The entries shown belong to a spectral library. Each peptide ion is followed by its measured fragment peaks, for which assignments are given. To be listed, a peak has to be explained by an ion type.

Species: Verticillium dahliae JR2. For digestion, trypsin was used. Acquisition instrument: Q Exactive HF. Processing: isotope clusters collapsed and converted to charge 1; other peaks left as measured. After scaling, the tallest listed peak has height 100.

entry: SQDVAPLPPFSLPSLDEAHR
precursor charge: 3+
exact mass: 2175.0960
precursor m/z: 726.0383
|mz|abundance [%]|Annotation|
|---|---|---|
|169.097|1|AP internal|
|175.119|3|y1|
|183.150|3|PL-CO internal|
|187.108|3|DV-CO internal|
|199.071|1|b2-NH3|
|211.145|3|PL internal|
|215.103|2|DV internal|
|216.098|8|b2|
|244.093|2|QD internal|
|282.181|1|APL internal|
|286.139|2|DVA internal|
|314.098|4|b3-NH3|
|331.125|16|b3|
|342.181|2|PPF internal|
|383.216|1|y3|
|402.200|2|a4|
|429.213|2|PPFS internal|
|430.193|4|b4|
|473.236|1|a5|
|483.219|1|b5-H2O|
|501.230|3|b5|
|512.258|5|y4|
|542.298|4|PPFSL internal|
|627.291|2|y5|
|711.368|2|b7|
|827.398|3|y7|
|873.960|1|y16²⁺|
|874.469|2|y16²⁺ 13C|
|924.455|31|y8|
|1037.535|3|y9|
|1124.565|5|y10|
|1271.638|2|y11|
|1368.690|13|y12|
|1447.720|4|y13-H2O|
|1465.744|100|y13|
Match confidence: 99%

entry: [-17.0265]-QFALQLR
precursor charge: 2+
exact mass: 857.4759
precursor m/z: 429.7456
|mz|abundance [%]|Annotation|
|---|---|---|
|84.045|9|a1|
|86.097|100|imm(L/I)|
|120.081|47|imm(F)|
|157.134|23|AL-CO internal|
|158.093|9|y1-NH3|
|175.119|42|y1|
|185.129|10|AL internal|
|231.113|41|a2|
|242.150|3|LQ internal|
|256.664|2|y4-NH3²⁺|
|259.107|8|b2|
|265.178|4|y4²⁺|
|271.174|4|y2-NH3|
|288.204|50|y2|
|302.150|5|a3|
|330.145|11|b3|
|398.251|5|y3-H2O|
|399.235|18|y3-NH3|
|416.262|98|y3|
|512.319|3|y4-NH3|
|529.346|34|y4|
|600.383|29|y5|
Match confidence: 99%

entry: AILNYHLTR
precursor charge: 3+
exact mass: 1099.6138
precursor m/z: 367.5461
|mz|abundance [%]|Annotation|
|---|---|---|
|86.097|100|imm(L/I)|
|110.072|31|imm(H)|
|136.075|7|imm(Y)|
|157.134|57|a2|
|158.093|2|y1-NH3|
|175.119|23|y1|
|185.128|8|b2|
|263.658|12|y4²⁺|
|276.166|6|y2|
|345.190|4|y5²⁺|
|389.250|18|y3|
|402.210|5|y6²⁺|
|458.751|6|y7²⁺|
|526.309|21|y4|
|528.253|17|LNYH internal|
|689.375|14|y5|
|803.408|11|y6|
Match confidence: 99%